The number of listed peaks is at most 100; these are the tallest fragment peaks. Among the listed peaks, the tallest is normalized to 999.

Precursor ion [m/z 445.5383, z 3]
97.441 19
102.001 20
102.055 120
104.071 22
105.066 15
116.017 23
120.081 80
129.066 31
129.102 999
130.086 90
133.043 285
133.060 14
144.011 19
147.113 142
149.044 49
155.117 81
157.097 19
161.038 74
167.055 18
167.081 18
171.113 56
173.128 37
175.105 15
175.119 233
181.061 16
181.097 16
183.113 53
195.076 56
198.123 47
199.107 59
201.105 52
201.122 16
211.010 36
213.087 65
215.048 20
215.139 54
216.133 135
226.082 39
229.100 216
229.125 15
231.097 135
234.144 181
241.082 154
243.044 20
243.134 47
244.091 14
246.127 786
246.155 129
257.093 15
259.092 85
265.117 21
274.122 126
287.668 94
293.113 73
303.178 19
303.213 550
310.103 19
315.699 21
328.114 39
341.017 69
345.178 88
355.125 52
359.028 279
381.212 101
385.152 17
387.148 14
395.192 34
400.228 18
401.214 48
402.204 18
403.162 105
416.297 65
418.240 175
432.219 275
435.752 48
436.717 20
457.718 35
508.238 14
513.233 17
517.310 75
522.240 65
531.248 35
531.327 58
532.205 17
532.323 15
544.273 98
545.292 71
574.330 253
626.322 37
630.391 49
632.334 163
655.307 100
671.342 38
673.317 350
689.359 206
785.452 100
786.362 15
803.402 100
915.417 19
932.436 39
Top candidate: C[+57.0215]LEENN[+0.9840]GVDKR (confidence 0.75); else C[+57.0215]IEENN[+0.9840]GVDKR (confidence 0.20)
I/L variants: identical fragment masses.
Ion assignments, assuming the first:
246.127 → a2
303.213 → y2
133.043 → a1
574.330 → y5
175.119 → y1
689.359 → y6
418.240 → y3
274.122 → b2
102.055 → Imm-E
403.162 → b3
803.402 → y7
287.668 → y5^2+
345.178 → y6^2+
517.310 → y4
522.240 → y9-H2O^2+
401.214 → y3-NH3
932.436 → y8
671.342 → y6-H2O
457.718 → y8-H2O^2+
531.248 → y9^2+
915.417 → y8-NH3
400.228 → y3-H2O
402.204 → y7^2+
385.152 → b3-H2O
532.205 → b4
786.362 → y7-NH3
387.148 → internal N[+0.9840]GVD

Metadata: Species sampled: Mus musculus. The study asks whether activated Gαo directly binds effector proteins in the brain. Gαo complexes were immunopurified from mouse brain lysates pretreated with GDP or GTPγS, with control IgG immunoprecipitations as negative controls, in triplicate, and analysed by LC-MS/MS to find proteins enriched with active Gαo. The sample: material: whole brain lysate immunoprecipitate; treatment: anti-Gαo IP, GDP; dose: 100 µM nucleotide; extract: gel plug in-gel tryptic digest. The protease here was trypsin. Which instrument? Q Exactive Plus.